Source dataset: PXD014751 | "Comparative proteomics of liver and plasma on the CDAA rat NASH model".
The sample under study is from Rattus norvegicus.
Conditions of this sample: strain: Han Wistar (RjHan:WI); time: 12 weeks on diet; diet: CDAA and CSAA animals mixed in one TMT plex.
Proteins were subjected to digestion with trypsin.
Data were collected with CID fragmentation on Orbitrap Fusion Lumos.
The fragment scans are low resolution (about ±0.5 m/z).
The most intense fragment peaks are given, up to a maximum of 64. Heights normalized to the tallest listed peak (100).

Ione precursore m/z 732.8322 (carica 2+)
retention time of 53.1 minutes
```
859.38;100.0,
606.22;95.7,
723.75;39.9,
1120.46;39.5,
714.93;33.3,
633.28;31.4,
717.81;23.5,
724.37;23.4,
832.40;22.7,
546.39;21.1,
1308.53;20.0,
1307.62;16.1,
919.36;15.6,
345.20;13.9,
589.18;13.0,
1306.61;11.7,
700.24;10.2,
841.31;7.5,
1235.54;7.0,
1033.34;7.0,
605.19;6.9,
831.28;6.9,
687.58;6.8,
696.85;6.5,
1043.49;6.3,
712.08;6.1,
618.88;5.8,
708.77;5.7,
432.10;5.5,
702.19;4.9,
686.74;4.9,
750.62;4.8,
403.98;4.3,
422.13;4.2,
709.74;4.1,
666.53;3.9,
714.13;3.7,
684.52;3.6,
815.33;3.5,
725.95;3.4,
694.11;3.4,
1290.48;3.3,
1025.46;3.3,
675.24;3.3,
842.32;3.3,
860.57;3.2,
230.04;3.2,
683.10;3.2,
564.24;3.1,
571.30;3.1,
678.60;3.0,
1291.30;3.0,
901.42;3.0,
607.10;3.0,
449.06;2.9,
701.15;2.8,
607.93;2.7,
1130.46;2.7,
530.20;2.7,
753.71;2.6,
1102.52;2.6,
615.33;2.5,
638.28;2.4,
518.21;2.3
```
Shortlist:
- (tmt)-DSNSPEPSSC(cam)R: 0.99
PTMs: a TMT 6/10/11-plex tag on the N-terminus and carbamidomethylation on C10 | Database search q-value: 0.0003
Fragment matches:
y3+ +SC(cam)R: 422.13
y5+ +PS: 606.22
y7+ +PE: 832.40
y8+ +S: 919.36
y9+ +N: 1033.34
y10+ +S: 1120.46
b1+ +(tmt)-D: 345.20
b2+ +S: 432.10
b3+ +N: 546.39
b4+ +S: 633.28
b6+ +PE: 859.38
b8+ +PS: 1043.49
b9+ +S: 1130.46
b10+ +C(cam): 1290.48
y5-NH3+: 589.18
y7-NH3+: 815.33
y8-H2O+: 901.42
b4-H2O+: 615.33
b6-H2O+: 841.31
b8-H2O+: 1025.46
a3+: 518.21
parent-H2O++: 723.75
y5+ isotope: 607.10
b6+ isotope: 860.57
b10+ isotope: 1291.30